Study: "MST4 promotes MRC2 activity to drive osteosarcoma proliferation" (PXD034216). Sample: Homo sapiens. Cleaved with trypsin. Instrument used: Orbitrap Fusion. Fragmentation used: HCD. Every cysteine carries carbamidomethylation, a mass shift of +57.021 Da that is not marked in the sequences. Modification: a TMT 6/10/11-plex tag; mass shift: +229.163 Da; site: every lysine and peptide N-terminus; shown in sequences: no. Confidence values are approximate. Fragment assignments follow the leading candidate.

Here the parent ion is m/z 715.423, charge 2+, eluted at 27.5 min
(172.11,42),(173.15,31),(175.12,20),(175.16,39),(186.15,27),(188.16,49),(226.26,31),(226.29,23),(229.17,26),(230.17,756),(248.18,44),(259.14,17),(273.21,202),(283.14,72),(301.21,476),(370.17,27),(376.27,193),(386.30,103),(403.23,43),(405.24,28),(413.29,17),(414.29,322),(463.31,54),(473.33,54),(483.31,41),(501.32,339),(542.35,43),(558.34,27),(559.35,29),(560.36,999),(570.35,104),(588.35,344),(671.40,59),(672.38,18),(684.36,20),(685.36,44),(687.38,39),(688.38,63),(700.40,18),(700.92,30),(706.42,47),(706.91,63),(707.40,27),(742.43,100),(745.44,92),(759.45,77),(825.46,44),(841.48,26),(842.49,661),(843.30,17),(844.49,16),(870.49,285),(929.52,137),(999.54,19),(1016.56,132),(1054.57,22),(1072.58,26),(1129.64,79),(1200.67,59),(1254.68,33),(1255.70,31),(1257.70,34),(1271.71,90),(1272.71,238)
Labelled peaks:
m/z 230.17: cleaved tag
m/z 273.21: a1
m/z 283.14: int(PGQ)
m/z 301.21: b1
m/z 370.17: int(SPGQ)
m/z 376.27: y1
m/z 386.30: a2
m/z 414.29: b2
m/z 463.31: y2
m/z 473.33: a3
m/z 483.31: b3-H2O
m/z 501.32: b3
m/z 542.35: y3-H2O
m/z 560.36: y3
m/z 570.35: b4-H2O
m/z 588.35: b4
m/z 671.40: y4-NH3
m/z 706.42: p-H2O++
m/z 706.91: p-NH3++
m/z 742.43: b6
m/z 745.44: y5
m/z 842.49: y6
m/z 870.49: b7
m/z 929.52: y7
m/z 1016.56: y8
m/z 1054.57: b9
m/z 1129.64: y9
Best candidate: ALSSPGQPSK, 99%
Mods: only the fixed ones
Monoisotopic mass: 1428.8342 Da
Matched intensity: 80%
Bonds covered: 9 of 9
Order not fixed by the main ion series: none